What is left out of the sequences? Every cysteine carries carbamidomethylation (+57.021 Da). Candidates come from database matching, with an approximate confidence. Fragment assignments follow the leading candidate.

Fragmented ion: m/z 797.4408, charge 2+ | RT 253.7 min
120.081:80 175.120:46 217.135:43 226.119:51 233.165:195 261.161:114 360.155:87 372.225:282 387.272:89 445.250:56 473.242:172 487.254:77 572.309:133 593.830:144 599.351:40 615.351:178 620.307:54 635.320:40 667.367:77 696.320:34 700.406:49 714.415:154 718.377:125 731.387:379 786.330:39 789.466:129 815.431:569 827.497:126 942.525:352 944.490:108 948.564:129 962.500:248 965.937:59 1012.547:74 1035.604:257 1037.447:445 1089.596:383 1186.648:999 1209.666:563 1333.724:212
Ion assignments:
y(3) +PQK 372.225
y(4) +D 487.254
y(5) +K 615.351
y(6) +V 714.415
y(7) +L 827.497
y(8) +D 942.525
y(9) +F 1089.596
y(10) +P 1186.648
y(10)^2 593.830
y(11) +F 1333.724
y(11)^2 667.367
b(2) +FI 261.161
a(2) 233.165
int(PQ) 226.119
int(PFD) 360.155
int(PFDL) 473.242
int(PFDLV) 572.309
int(PFDLVK) 700.406
imm(F) 120.081
Rank 1: FIFPFDLVKDPQK, probability 99%
Molecular formula: C79H116N16O19
Calculated monoisotopic mass: 1592.8603 Da
Share of listed intensity explained: 52%
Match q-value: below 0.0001
Taxon: Toxoplasma gondii

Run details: The study's record names Homo sapiens and Toxoplasma gondii RH. Recorded for this sample: strain: RH AP2XII-1 mAID / AP2XI-2 mAID; material: infected human foreskin fibroblast cells; genotype: AP2XII-1 and AP2XI-2 conditional double knockdown (auxin-inducible degron); treatment: indole-3-acetic acid (AP2 depletion); time: 48 h; medium: DMEM with 10% fetal bovine serum. Protease used: trypsin. Spectra from Q Exactive HF.